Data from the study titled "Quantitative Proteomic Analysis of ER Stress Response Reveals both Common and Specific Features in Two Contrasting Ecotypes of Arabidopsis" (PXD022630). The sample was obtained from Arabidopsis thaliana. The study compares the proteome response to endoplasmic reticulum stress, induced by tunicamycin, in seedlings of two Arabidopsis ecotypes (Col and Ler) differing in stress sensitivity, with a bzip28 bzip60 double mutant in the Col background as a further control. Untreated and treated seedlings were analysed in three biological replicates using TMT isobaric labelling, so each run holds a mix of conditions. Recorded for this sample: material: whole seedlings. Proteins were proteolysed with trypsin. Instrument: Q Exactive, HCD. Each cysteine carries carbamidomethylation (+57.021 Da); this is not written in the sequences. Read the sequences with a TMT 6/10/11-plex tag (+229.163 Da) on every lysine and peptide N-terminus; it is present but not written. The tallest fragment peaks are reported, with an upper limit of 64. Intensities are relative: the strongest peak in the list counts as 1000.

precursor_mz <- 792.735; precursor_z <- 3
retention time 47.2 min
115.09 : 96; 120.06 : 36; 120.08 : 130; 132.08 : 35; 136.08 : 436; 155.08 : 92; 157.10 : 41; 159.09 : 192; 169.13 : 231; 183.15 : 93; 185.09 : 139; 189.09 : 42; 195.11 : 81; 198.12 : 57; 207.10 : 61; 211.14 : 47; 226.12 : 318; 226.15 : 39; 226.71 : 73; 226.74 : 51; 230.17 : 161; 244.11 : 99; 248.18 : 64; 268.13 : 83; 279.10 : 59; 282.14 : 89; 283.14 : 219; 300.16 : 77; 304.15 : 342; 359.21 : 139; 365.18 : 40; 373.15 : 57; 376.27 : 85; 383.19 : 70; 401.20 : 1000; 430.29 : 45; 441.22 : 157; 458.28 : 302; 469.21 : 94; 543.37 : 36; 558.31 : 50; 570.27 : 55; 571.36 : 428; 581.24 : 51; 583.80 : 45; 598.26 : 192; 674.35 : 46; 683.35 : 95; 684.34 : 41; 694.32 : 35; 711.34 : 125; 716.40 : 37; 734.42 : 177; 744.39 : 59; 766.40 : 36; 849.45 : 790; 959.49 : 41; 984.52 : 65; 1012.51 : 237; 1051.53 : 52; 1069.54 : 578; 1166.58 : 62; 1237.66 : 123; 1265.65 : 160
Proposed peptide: EVIYDYGPVPQGWELPPST
Confidence in the match: very strong, 99%
Lower-ranked matches: none
Modifications: only the fixed ones; Calculated monoisotopic mass: 2375.1888 Da; Bonds covered: 13 of 18
Peak labels:
115.09 : 96 "?"; 120.06 : 36 "y1"; 120.08 : 130 "?"; 132.08 : 35 "?"; 136.08 : 436 "imm(Y)"; 155.08 : 92 "int GP"; 157.10 : 41 "int PS-28"; 159.09 : 192 "imm(W)"; 169.13 : 231 "?"; 183.15 : 93 "int LP-28"; 185.09 : 139 "int PS"; 189.09 : 42 "y2-18"; 195.11 : 81 "int PP"; 198.12 : 57 "int PQ-28"; 207.10 : 61 "y2"; 211.14 : 47 "int LP"; 226.12 : 318 "int PQ"; 226.15 : 39 "?"; 226.71 : 73 "?"; 226.74 : 51 "?"; 230.17 : 161 "whole tag"; 244.11 : 99 "int GW"; 248.18 : 64 "?"; 268.13 : 83 "?"; 279.10 : 59 "int YD"; 282.14 : 89 "int PPS"; 283.14 : 219 "int PQG"; 300.16 : 77 "?"; 304.15 : 342 "y3"; 359.21 : 139 "b1"; 365.18 : 40 "?"; 373.15 : 57 "int GWE"; 376.27 : 85 "?"; 383.19 : 70 "y4-18"; 401.20 : 1000 "y4"; 430.29 : 45 "a2"; 441.22 : 157 "?"; 458.28 : 302 "b2"; 469.21 : 94 "int PQGW"; 543.37 : 36 "a3"; 558.31 : 50 "?"; 570.27 : 55 "?"; 571.36 : 428 "b3"; 581.24 : 51 "?"; 583.80 : 45 "?"; 598.26 : 192 "int PQGWE"; 674.35 : 46 "?"; 683.35 : 95 "?"; 684.34 : 41 "?"; 694.32 : 35 "?"; 711.34 : 125 "int PQGWEL"; 716.40 : 37 "?"; 734.42 : 177 "b4"; 744.39 : 59 "?"; 766.40 : 36 "?"; 849.45 : 790 "b5"; 959.49 : 41 "?"; 984.52 : 65 "a6"; 1012.51 : 237 "b6"; 1051.53 : 52 "b7-18"; 1069.54 : 578 "b7"; 1166.58 : 62 "b8"; 1237.66 : 123 "a9"; 1265.65 : 160 "b9"